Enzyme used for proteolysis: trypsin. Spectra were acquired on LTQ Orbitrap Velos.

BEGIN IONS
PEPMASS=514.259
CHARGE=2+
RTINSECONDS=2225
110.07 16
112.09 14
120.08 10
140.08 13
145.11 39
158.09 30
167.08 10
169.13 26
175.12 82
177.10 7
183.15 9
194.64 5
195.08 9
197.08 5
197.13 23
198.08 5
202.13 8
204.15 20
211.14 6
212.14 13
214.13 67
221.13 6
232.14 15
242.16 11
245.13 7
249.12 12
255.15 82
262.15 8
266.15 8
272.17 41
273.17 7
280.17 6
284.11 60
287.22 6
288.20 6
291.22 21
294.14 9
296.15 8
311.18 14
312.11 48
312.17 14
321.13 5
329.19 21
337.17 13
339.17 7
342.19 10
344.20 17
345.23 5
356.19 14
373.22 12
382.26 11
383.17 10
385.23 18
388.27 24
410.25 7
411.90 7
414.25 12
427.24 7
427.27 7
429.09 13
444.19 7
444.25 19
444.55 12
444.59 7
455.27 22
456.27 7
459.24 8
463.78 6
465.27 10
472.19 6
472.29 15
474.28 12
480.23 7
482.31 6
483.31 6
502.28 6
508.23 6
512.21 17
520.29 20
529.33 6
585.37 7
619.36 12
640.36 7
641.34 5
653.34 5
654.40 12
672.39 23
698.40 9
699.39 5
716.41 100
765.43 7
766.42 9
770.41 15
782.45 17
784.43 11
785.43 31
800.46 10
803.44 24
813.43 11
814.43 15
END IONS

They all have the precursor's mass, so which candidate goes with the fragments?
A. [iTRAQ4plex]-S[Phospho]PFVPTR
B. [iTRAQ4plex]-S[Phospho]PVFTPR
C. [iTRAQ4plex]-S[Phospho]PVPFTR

It's B: [iTRAQ4plex]-S[Phospho]PVFTPR. Counting the matched b and y ions gives 6 for A, 8 for B and 6 for C.

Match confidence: confident, 99%
Peak annotations: 175.12 (y1+) | 272.17 (y2+) | 373.22 (y3+) | 520.29 (y4+) | 619.36 (y5+) | 716.41 (y6+) | 312.11 (b1+) | 508.23 (b3+) | 158.09 (y1-NH3+) | 255.15 (y2-NH3+) | 356.19 (y3-NH3+) | 502.28 (y4-H2O+) | 698.40 (y6-H2O+) | 311.18 (b2-H3PO4+) | 410.25 (b3-H3PO4+) | 284.11 (a1+) | 480.23 (a3+) | 465.27 (precursor-H3PO4++) | 344.20 (internal-PVF) | 112.09 (imm(R-NH3)) | 120.08 (imm(F)) | 145.11 (tag ion) | 273.17 (y2+ M+1)